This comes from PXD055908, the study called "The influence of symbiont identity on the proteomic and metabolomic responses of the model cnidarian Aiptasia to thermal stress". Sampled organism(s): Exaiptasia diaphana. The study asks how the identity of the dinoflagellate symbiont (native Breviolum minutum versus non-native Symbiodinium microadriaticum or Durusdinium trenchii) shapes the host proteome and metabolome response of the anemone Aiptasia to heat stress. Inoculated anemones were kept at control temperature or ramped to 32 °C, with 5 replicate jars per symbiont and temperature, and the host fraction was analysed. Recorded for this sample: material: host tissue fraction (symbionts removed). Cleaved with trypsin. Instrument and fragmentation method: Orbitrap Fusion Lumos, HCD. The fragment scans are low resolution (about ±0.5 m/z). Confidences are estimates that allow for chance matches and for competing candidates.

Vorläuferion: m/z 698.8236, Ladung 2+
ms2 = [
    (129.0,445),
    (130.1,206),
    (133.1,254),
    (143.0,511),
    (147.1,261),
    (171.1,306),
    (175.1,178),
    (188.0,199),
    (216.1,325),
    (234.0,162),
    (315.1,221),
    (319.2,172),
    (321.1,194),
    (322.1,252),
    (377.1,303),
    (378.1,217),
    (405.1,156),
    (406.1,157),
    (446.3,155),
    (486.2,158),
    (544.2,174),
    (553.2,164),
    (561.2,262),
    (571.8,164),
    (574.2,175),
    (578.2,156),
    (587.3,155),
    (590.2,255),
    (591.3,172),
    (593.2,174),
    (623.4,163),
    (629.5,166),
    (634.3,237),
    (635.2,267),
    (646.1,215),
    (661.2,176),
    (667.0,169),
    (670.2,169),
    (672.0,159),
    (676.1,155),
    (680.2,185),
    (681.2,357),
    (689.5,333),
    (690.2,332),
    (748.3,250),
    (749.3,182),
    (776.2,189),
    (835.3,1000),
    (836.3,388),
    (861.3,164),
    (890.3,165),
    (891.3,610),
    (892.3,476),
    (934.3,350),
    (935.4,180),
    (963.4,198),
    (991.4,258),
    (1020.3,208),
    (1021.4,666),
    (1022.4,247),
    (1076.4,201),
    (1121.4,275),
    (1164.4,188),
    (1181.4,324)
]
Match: NTC[Carbamidomethyl]SVSSAD[Carbamidomethyl]VTAK 70%; or other 30%
Observed mass: 1395.633 Da
Ion assignments: 835.3 (y8), 1021.4 (y10), 129.0 (y1-H2O), 836.3 (y8 isotope), 934.3 (y9), 689.5 (precursor-H2O^2+), 216.1 (b2), 1181.4 (y11), 147.1 (y1), 590.2 (y5), 748.3 (y7), 1022.4 (y10 isotope), 188.0 (a2), 1164.4 (y11-NH3), 935.4 (y9 isotope), 661.2 (y6), 544.2 (b5-H2O), 319.2 (y3)